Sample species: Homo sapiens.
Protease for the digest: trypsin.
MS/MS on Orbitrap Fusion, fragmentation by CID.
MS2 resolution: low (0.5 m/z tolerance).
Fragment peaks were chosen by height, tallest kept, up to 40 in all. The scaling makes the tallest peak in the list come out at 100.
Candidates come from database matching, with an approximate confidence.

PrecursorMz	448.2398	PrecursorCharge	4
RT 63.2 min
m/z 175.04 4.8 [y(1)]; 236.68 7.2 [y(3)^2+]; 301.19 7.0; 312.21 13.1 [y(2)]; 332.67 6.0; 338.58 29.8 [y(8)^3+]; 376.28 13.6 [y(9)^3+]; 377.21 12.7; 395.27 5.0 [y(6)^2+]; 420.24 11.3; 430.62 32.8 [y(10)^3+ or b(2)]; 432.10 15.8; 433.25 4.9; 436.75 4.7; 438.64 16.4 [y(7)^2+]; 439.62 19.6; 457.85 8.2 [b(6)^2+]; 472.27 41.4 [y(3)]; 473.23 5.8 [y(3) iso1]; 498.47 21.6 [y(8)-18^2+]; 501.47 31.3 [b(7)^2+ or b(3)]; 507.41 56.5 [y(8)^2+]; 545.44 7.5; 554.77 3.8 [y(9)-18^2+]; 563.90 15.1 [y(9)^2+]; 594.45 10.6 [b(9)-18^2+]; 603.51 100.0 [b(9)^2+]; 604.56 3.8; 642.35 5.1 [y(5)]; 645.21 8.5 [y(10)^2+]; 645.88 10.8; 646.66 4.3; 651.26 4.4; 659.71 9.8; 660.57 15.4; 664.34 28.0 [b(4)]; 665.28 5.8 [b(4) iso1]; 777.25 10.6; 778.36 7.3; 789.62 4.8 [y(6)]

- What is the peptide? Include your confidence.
    [TMT6plex]-SLAYIHSFGIC[Carbamidomethyl]HR (almost certain)

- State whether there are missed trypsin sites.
  Zero missed sites.

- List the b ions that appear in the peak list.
  b4, b6 and b9.

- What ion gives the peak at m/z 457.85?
  m/z 457.85 is due to b(6)^2+, that is, the first 6 residues (SLAYIH), charge 2+.

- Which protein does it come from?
  Glycogen synthase kinase-3 beta (GSK3B, P49841), residues 168 to 180.